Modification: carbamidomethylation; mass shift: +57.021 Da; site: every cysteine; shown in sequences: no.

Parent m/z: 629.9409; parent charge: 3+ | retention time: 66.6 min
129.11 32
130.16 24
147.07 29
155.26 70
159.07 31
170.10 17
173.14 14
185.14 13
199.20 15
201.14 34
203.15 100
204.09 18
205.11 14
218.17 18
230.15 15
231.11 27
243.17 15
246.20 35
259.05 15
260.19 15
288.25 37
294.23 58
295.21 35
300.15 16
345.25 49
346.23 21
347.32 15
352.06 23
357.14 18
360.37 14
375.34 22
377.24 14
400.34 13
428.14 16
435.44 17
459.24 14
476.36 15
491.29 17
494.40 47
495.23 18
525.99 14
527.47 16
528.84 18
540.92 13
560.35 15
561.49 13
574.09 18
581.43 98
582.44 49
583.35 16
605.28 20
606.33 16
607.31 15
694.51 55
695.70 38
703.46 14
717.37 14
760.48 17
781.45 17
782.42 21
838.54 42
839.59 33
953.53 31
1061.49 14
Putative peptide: VMNMEESNN[Deamidated]GSLSAEFK
Probability: 0.95
Other candidates: nothing close
Formula: C77H122N20O31S2
Matched intensity: 43%
Protein's organism: Homo sapiens
Measured neutral mass: 1886.801 Da
Residues whose order the peaks leave open: V1-M2, M4-E5, E6-N8, A14-E15
Fragment assignments: 129.11 (y1-18), 147.07 (y1), 203.15 (a2), 231.11 (b2), 294.23 (y2), 345.25 (b3), 459.24 (b4-17 or b8-18^2), 476.36 (b4 or y4-18), 494.40 (y4), 495.23 (y4 isotope), 581.43 (y5), 582.44 (y5 isotope), 605.28 (b5), 694.51 (y6), 717.37 (b6-17), 781.45 (y7), 838.54 (y8), 953.53 (y9)

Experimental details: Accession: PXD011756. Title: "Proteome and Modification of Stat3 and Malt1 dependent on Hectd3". Sample organism: Homo sapiens. Cleaved with trypsin. Instrument: LTQ FT, HCD. Fragment masses are of low resolution, good to about 0.5 m/z.